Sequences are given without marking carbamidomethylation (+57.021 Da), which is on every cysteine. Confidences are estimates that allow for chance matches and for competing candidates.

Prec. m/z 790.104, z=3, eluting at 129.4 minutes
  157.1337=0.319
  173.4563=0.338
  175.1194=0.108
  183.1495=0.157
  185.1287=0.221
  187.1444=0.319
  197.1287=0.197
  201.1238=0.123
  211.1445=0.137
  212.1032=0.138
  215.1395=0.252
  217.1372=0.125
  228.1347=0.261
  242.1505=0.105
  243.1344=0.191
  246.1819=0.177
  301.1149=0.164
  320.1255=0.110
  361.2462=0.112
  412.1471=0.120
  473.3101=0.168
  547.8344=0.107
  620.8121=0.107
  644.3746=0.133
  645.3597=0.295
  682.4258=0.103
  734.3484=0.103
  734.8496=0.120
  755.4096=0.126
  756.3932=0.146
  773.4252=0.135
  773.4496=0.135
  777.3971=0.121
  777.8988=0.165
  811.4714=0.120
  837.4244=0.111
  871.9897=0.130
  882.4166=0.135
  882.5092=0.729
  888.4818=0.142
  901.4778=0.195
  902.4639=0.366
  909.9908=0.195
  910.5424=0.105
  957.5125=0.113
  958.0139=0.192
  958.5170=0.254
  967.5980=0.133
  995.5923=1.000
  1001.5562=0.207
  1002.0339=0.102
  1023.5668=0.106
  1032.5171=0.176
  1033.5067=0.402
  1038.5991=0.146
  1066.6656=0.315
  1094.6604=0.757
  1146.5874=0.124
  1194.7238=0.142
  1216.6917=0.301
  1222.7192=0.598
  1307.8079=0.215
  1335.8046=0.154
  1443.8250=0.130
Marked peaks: 246.1819 y2 +VK, 473.3101 y4 +QV, 645.3597 y6 +GD, 773.4252 y7 +Q, 902.4639 y8 +E, 1033.5067 y9 +M, 1146.5874 y10 +L, 1094.6604 b10, 547.8344 b10(2+), 1222.7192 b11 +Q, 1335.8046 b12 +L, 755.4096 y7-18, 756.3932 y7-17, 1066.6656 a10, 1194.7238 a11, 1307.8079 a12, 301.1149 int QGD
Putative peptide: GLEGLRLELIQLMEQGDQVVK, probability 55% / ALEGLRLELVQLMEQGNQVVK picked at isotope +1, probability 35%
More than one peptide fits the precursor and some of the fragments.
Observed mass: 2367.290 Da

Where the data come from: The sample was prepared from Fusobacterium nucleatum subsp. nucleatum ATCC 23726. Sample details: strain: ATCC 23726; material: cells; genome: NZ_CP028109.1. Protein cleavage by trypsin. Note that the data were acquired on Orbitrap Fusion with HCD fragmentation.